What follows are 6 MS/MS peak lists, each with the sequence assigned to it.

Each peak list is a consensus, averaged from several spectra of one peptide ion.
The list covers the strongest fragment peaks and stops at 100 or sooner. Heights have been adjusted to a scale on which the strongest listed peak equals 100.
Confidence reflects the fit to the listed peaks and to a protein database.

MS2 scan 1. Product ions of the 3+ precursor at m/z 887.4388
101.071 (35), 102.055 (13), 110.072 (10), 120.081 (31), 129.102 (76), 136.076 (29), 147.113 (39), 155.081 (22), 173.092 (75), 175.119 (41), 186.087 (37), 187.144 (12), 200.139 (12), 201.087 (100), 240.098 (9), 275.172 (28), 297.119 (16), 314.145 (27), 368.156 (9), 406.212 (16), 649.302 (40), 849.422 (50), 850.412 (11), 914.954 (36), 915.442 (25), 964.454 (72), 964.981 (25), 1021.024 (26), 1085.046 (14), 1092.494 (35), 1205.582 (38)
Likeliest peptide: AEGQQLVNQA[Trimethyl]M[Oxidation]GGILQDSINEMGAK
Reliability: highly likely, 90%
Not ruled out: none
Fragment matches:
  101.071 imm(Q)
  102.055 imm(E)
  129.102 y1-H2O
  147.113 y1
  173.092 a2
  186.087 internal GQ
  200.139 y2-H2O
  201.087 b2
  240.098 b3-H2O
  275.172 y3
  314.145 internal GQQ
  368.156 b4-H2O
  406.212 y4
  649.302 y6
  849.422 y8
  850.412 y8 M+1
  1092.494 y10
  1205.582 y11

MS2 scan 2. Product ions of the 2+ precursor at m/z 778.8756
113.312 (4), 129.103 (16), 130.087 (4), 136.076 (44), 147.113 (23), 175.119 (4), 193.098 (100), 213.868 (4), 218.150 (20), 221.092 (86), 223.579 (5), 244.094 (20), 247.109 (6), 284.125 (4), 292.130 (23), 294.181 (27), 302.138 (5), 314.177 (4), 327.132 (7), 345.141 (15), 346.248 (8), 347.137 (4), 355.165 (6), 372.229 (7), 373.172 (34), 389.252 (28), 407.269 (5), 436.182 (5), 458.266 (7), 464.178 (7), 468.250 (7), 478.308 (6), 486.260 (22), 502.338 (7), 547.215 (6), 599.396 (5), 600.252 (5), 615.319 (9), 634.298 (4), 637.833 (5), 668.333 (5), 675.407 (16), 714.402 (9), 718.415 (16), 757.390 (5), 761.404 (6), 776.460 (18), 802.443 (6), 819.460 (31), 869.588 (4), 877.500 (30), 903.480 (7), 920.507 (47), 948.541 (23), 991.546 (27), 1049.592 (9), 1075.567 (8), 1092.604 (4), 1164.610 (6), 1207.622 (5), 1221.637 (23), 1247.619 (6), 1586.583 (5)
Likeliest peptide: GYAGD[Carboxy]TATTSEIKAK
Reliability: almost certain, 99%
Not ruled out: none
Fragment matches:
  129.103 y1-H2O
  130.087 y1-NH3
  136.076 imm(Y)
  147.113 y1
  193.098 a2
  218.150 y2
  221.092 b2
  292.130 b3
  346.248 y3
  458.266 internal SEIK
  675.407 y6
  776.460 y7
  877.500 y8
  948.541 y9
  1049.592 y10
  1247.619 y12-H2O

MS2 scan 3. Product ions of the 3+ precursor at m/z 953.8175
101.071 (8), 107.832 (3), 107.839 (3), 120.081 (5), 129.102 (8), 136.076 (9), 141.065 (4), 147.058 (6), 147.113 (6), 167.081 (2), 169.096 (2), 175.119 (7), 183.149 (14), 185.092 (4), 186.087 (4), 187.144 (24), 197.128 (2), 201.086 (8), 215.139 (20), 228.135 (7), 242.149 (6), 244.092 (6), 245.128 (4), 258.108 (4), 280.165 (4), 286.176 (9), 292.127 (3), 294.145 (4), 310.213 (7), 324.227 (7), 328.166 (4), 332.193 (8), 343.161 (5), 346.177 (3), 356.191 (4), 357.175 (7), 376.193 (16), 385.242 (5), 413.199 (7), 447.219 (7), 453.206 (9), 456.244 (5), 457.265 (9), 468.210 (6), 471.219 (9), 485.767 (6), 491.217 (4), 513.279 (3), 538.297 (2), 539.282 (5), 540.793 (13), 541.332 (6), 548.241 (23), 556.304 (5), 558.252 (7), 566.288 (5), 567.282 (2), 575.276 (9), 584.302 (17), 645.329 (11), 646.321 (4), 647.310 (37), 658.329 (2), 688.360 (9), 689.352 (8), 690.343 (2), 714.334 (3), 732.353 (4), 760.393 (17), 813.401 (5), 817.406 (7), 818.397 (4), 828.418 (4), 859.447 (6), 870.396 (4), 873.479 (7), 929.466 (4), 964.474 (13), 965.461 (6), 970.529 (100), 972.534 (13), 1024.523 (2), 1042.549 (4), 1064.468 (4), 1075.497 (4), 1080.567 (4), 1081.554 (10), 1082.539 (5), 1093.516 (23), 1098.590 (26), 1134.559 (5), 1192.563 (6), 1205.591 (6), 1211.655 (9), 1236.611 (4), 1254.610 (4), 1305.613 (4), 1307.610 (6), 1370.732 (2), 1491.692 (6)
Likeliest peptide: AGVQDLPFTLADLC[Methylthio]SAIQPLIVGDNSR
Reliability: almost certain, 99%
Not ruled out: none
Fragment matches:
  101.071 a2
  120.081 imm(F)
  175.119 y1
  187.144 internal TL-CO
  197.128 internal TL-H2O
  215.139 internal TL
  228.135 b3
  242.149 internal IQ
  244.092 internal QD
  245.128 y2-NH3
  286.176 internal TLA
  324.227 internal PLI
  328.166 internal PFT-H2O
  343.161 internal VQD
  346.177 internal PFT
  356.191 b4
  357.175 internal QDL
  376.193 y3
  453.206 b5-H2O
  456.244 internal VQDL
  471.219 b5
  485.767 y9(2+)
  491.217 y4
  540.793 y10-H2O(2+)
  548.241 y5
  556.304 a6
  566.288 b6-H2O
  567.282 b6-NH3
  584.302 b6
  645.329 internal PFTLAD
  647.310 y6
  760.393 y7
  828.418 b8
  873.479 y8
  929.466 b9
  970.529 y9
  1042.549 b10
  1080.567 y10-H2O
  1081.554 y10-NH3
  1098.590 y10
  1211.655 y11

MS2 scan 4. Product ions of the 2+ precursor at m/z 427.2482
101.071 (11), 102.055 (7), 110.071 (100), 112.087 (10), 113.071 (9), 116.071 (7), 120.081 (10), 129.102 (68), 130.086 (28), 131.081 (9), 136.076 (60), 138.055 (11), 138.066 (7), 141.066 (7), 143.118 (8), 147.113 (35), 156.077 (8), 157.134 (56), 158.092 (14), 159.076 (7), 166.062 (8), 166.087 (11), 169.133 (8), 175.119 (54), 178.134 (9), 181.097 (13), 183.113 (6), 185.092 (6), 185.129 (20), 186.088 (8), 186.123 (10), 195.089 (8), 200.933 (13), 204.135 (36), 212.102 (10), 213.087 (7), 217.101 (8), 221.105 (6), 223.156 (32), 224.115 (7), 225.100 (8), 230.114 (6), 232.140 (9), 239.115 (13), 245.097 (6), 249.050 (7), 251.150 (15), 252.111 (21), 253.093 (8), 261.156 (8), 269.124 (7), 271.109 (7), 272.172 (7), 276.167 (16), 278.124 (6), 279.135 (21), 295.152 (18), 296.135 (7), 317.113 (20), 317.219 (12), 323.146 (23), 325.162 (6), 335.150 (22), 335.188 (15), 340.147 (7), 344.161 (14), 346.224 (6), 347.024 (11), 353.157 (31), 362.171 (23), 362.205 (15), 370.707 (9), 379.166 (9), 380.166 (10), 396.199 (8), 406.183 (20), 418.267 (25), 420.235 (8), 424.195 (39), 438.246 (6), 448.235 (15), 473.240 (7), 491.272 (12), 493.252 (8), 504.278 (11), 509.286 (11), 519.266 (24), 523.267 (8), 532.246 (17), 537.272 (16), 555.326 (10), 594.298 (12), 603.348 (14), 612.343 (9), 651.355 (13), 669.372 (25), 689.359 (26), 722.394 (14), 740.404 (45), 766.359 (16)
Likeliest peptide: IAGGHTLGK
Reliability: almost certain, 99%
Not ruled out: none
Fragment matches:
  110.071 imm(H)
  129.102 y1-H2O
  130.086 y1-NH3
  147.113 y1
  157.134 a2
  185.129 b2
  186.088 internal AGG
  186.123 y2-H2O
  204.135 y2
  252.111 internal GGH
  278.124 internal GHT-H2O
  296.135 internal GHT
  317.219 y3
  323.146 internal AGGH
  335.188 y7(2+)
  353.157 internal GGHT
  370.707 y8(2+)
  418.267 y4
  519.266 b6-H2O
  555.326 y5
  612.343 y6
  651.355 y7-H2O
  669.372 y7
  722.394 y8-H2O
  740.404 y8

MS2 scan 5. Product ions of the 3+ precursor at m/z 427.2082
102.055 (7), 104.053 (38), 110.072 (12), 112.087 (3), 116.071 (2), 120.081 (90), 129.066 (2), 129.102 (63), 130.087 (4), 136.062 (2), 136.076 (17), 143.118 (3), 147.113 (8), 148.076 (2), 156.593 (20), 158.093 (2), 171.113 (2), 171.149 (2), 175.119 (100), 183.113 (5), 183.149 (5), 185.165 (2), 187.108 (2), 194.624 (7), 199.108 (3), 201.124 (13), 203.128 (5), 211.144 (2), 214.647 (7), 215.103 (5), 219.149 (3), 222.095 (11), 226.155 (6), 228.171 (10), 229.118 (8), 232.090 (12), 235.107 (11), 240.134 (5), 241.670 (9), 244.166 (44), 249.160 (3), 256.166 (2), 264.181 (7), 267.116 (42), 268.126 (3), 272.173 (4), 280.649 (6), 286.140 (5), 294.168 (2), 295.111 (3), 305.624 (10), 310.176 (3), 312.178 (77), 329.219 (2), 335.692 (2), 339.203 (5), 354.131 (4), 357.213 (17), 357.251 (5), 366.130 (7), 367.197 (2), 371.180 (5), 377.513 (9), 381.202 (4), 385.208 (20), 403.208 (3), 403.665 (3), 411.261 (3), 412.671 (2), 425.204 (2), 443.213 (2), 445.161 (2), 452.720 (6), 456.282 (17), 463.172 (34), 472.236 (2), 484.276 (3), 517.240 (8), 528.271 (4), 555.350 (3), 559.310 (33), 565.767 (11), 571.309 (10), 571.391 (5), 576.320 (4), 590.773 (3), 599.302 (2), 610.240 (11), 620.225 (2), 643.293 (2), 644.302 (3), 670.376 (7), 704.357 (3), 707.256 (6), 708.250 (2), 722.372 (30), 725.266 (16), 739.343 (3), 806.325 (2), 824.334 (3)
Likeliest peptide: VKEVVDFC[Trioxidation]HR
Reliability: almost certain, 99%
Not ruled out: none
Fragment matches:
  102.055 imm(E)
  110.072 imm(H)
  112.087 imm(R-NH3)
  120.081 imm(F)
  156.593 y2(2+)
  158.093 y1-NH3
  175.119 y1
  187.108 internal VD-CO
  201.124 internal EV-CO
  211.144 b2-NH3
  215.103 internal VD
  228.171 b2
  229.118 internal EV
  232.090 y3(2+)
  294.168 y2-H2O
  305.624 y4(2+)
  312.178 y2
  329.219 a3
  335.692 b6(2+)
  339.203 b3-H2O
  354.131 y5-H2O(2+)
  357.213 b3
  403.665 y6-H2O(2+)
  412.671 y6(2+)
  443.213 internal EVVD
  445.161 y3-H2O
  456.282 b4
  463.172 y3
  555.350 b5
  590.773 y9(2+)
  610.240 y4
  670.376 b6
  707.256 y5-H2O
  708.250 y5-H2O M+1
  725.266 y5
  806.325 y6-H2O
  824.334 y6

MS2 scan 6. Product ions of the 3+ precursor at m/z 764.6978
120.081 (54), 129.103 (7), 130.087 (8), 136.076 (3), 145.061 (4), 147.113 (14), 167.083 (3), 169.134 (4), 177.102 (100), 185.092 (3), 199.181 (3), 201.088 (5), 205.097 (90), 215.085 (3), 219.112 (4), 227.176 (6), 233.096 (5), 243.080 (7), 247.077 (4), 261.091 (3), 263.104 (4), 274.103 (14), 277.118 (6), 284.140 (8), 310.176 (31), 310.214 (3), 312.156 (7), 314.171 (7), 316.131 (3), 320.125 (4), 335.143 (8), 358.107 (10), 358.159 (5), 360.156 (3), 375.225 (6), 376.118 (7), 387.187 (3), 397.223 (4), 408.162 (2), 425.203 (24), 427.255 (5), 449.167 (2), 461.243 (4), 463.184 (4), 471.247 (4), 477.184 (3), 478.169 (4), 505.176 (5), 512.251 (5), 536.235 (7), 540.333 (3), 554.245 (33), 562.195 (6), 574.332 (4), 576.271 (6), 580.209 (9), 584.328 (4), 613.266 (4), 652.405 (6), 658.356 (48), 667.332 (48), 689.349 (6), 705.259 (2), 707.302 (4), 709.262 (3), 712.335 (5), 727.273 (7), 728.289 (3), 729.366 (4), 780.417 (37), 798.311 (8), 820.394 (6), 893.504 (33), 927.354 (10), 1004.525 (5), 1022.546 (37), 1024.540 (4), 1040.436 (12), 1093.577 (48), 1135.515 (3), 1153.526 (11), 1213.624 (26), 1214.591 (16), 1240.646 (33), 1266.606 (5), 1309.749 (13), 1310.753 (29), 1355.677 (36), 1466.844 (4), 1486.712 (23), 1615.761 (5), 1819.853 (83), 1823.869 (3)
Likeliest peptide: C[Carbamidomethyl]RRGFEMDFAELLLEDYK
Reliability: almost certain, 99%
Not ruled out: none
Fragment matches:
  120.081 imm(F)
  129.103 y1-H2O
  130.087 y1-NH3
  136.076 imm(Y)
  147.113 y1
  177.102 internal GF-CO
  199.181 internal LL-CO
  201.088 internal AE
  205.097 internal GF
  219.112 internal FA
  227.176 internal LL
  233.096 internal EM-CO
  243.080 internal EM-H2O
  247.077 internal MD
  261.091 internal EM
  263.104 internal DF
  277.118 internal FE
  310.176 y2
  314.171 internal AEL
  358.107 internal EMD-H2O
  358.159 internal LED
  376.118 internal EMD
  408.162 internal FEM
  425.203 y3
  427.255 internal AELL
  461.243 internal FAEL
  463.184 internal DFAE
  471.247 internal LLED
  512.251 b4-H2O
  536.235 y4-H2O
  554.245 y4
  667.332 y5
  780.417 y6
  893.504 y7
  1004.525 y8-H2O
  1022.546 y8
  1093.577 y9
  1240.646 y10
  1355.677 y11
  1486.712 y12
  1615.761 y13
  1819.853 y15

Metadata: The sample comes from Escherichia coli. MS2 fragmentation method: HCD.